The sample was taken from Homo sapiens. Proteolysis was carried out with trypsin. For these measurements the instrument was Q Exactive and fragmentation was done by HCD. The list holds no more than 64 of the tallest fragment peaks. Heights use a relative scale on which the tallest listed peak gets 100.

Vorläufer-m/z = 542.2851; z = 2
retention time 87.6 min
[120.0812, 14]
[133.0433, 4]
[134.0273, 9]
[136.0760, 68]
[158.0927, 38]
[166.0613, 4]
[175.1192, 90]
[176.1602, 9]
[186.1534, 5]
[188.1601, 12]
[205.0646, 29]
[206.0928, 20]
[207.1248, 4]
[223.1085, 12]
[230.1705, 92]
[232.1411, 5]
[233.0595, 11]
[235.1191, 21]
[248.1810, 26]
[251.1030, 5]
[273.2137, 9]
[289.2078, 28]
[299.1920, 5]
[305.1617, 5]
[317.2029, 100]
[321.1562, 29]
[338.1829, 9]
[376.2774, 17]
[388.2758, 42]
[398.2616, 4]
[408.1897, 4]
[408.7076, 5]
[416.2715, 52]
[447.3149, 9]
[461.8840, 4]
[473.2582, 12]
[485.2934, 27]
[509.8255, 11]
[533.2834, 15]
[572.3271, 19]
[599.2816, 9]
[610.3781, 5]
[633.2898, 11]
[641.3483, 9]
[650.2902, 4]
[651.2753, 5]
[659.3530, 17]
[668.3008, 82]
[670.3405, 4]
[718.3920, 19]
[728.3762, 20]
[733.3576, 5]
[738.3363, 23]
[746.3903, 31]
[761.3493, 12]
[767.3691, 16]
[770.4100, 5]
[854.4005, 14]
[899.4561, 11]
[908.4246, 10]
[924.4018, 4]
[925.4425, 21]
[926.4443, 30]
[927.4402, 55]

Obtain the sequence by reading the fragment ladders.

Precursor at m/z 542.2851 and 2+, hence neutral mass 1082.556 Da.

Reading the y ions from the C-terminus, with water plus a proton (19.018) as the start:
y1 175.1192: +156.1014 = R
y2 338.1829: +163.0637 = Y
y 599.2816: +261.0987 = a gap that fits F + N (order open)
y 668.3008: +69.0192 = S(-18.01)
y 767.3691: +99.0683 = V
Remainder from the last y ion to MH+: 316.19 = S with the terminal +229.16

b ladder, read from the N-terminal end, beginning with a proton (1.007):
b1 317.2029: +316.1956 = S with the terminal +229.16
b2 416.2715: +99.0686 = V
b3 485.2934: +69.0219 = S(-18.01)
b4 572.3271: +87.0337 = S
b5 659.3530: +87.0259 = S
b6 746.3903: +87.0373 = S
From the final b ion to the full peptide (MH+, water subtracted): 319.16 = a gap that fits R + Y (order open)

(+229.16)-SVS(-18.01)SSSYR matches; calculated mass 1082.556 Da.

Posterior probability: 0.85
Interpreted peaks: [(136.08, "imm(Y)"), (158.09, "y1-NH3"), (175.12, "y1"), (223.11, "int(SY-CO)"), (230.17, "whole tag"), (251.10, "int(SY)"), (289.21, "a1"), (317.20, "b1"), (321.16, "y2-NH3"), (338.18, "y2"), (388.28, "a2"), (398.26, "b2-H2O"), (408.19, "y3-NH3"), (416.27, "b2"), (485.29, "b3"), (533.28, "precursor-H2O++"), (572.33, "b4"), (599.28, "y5"), (641.35, "b5-H2O"), (650.29, "y6-H2O"), (651.28, "y6-NH3"), (659.35, "b5"), (668.30, "y6"), (718.39, "a6"), (728.38, "b6-H2O"), (746.39, "b6"), (767.37, "y7")]